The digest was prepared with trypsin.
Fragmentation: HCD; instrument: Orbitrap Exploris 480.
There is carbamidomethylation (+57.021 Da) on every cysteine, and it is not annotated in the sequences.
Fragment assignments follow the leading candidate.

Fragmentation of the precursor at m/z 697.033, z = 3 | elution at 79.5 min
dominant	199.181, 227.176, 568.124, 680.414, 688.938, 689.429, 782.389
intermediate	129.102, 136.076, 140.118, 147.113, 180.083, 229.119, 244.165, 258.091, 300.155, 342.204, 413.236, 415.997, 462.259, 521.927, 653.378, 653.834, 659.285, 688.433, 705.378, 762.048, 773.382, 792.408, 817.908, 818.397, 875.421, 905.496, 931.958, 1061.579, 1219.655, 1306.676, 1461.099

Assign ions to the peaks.
147.113 -> y1 | 462.259 -> y4 | 705.378 -> y6 | 792.408 -> y7 | 905.496 -> y8 | 1061.579 -> y10 | 1219.655 -> y12 | 1306.676 -> y13 | 782.389 -> y15^2+ | 817.908 -> y16^2+ | 875.421 -> y17^2+ | 931.958 -> y18^2+ | 227.176 -> b2 | 129.102 -> y1-18 | 773.382 -> y15-18^2+ | 199.181 -> a2 | 229.119 -> internal LD | 258.091 -> internal PC | 300.155 -> internal LDA | 342.204 -> internal LLD

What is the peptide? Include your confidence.
ILLDAPCSGTGVISKDESVK
Conf.: confident, 99%
Other possibilities: none

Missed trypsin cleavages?
1, located after K15.